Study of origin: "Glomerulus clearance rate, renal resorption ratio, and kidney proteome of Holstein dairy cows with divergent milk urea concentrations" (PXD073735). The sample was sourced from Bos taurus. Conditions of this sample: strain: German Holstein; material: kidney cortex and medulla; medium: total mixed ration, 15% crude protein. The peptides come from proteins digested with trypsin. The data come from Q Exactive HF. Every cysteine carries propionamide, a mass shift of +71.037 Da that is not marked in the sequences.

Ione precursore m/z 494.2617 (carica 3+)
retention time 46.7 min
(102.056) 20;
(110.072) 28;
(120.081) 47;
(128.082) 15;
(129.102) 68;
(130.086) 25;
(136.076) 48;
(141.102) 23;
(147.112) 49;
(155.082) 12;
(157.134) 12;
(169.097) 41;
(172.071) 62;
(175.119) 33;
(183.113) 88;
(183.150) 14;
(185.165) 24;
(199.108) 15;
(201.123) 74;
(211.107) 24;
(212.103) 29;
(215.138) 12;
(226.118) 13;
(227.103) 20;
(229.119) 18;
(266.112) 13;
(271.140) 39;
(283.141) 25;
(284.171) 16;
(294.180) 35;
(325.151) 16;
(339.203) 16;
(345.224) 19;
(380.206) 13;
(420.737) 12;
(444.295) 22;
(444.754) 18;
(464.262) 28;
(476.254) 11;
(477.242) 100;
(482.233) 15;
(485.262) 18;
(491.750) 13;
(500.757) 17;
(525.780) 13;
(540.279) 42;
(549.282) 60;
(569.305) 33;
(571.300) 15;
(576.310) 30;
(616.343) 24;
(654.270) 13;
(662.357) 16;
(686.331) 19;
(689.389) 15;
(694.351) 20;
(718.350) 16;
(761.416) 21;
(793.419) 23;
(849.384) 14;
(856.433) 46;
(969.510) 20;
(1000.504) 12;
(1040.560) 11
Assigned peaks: 175.119 [y1 +R], 345.224 [y3 +GI], 444.295 [y4 +V], 616.343 [y6 +GD], 1000.504 [y10], 500.757 [y10 2+], 549.282 [y11 2+ +P], 172.071 [b2 +GN], 271.140 [b3 +V], 491.750 [y10-H2O 2+], 540.279 [y11-H2O 2+], 102.056 [Imm-E]
Leading candidate: GNVLPPGTEGDVGIR
Certainty: highly likely, 95%
Cleavages seen: 8 of 14
Neutral mass: 1479.763 Da
Probably co-isolated: EVNPALGIDCLHK, 3+, precursor 493.93. Ions: 147.112 [y1], 229.119 [b2], 284.171 [y2], 571.300 [y4], 686.331 [y5], 856.433 [y7], 1040.560 [y9]